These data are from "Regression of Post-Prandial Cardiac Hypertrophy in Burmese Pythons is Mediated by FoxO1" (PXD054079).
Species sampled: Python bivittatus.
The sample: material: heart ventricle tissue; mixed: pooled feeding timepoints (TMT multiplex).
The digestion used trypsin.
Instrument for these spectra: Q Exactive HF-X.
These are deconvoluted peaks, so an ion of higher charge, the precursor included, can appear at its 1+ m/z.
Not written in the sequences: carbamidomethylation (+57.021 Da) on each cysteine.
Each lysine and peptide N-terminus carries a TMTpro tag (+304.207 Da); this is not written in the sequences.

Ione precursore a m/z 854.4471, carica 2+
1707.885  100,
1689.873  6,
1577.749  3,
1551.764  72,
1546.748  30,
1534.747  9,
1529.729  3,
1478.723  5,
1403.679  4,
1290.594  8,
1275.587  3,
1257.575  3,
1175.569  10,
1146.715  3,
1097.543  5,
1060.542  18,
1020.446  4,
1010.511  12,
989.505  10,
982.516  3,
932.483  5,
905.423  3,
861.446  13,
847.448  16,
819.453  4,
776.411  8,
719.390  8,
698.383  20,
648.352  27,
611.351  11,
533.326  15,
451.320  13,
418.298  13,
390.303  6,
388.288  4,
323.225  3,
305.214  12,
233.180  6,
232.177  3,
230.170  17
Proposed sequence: LDDAGAYSCK
Probability correct: 99%
Runners-up: none
Monoisotopic mass: 1706.8795 Da
Share of listed intensity explained: 65%
Bond coverage: 9 of 9
Source protein: Titin (TTN, A0A9F5I8Y1)
Position in protein: 11818-11827
Peak annotations: 305.214 tag ion, 390.303 a1, 418.298 b1, 451.320 y1, 533.326 b2, 611.351 y2, 648.352 b3, 698.383 y3, 719.390 b4, 776.411 b5, 819.453 a6, 847.448 b6, 861.446 y4, 932.483 y5, 982.516 a7, 989.505 y6, 1010.511 b7, 1060.542 y7, 1097.543 b8, 1175.569 y8, 1257.575 b9, 1290.594 y9, 1707.885 precursor